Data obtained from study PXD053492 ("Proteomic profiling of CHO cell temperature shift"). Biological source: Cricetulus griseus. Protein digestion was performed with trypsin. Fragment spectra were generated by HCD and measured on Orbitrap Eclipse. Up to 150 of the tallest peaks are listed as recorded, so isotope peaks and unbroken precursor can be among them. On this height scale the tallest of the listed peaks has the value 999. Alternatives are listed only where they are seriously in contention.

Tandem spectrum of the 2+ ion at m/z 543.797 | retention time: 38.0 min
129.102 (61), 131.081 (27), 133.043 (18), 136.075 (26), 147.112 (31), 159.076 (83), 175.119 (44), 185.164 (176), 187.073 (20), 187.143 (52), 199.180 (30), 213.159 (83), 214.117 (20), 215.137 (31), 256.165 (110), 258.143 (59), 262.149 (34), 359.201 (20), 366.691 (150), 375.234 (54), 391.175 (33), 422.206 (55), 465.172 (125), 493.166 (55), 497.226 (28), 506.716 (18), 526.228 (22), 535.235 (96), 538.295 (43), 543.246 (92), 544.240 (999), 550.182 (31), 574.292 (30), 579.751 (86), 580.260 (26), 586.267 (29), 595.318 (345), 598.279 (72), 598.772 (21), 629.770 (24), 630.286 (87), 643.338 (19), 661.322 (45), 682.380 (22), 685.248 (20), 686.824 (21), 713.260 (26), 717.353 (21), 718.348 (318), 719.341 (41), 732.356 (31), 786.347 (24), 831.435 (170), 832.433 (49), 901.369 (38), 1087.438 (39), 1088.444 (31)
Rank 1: AAILGSSQPSR (0.99)
Calculated mass: 1085.5829 Da
Bonds covered: 7 of 10
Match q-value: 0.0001
Order taken from the database: A1-I3, S7-Q8
Peak identities:
175.119,y1
256.165,b3
258.143,int. LGS
262.149,y2
359.201,y3
574.292,y5
661.322,y6
718.348,y7
831.435,y8
832.433,y8 M+1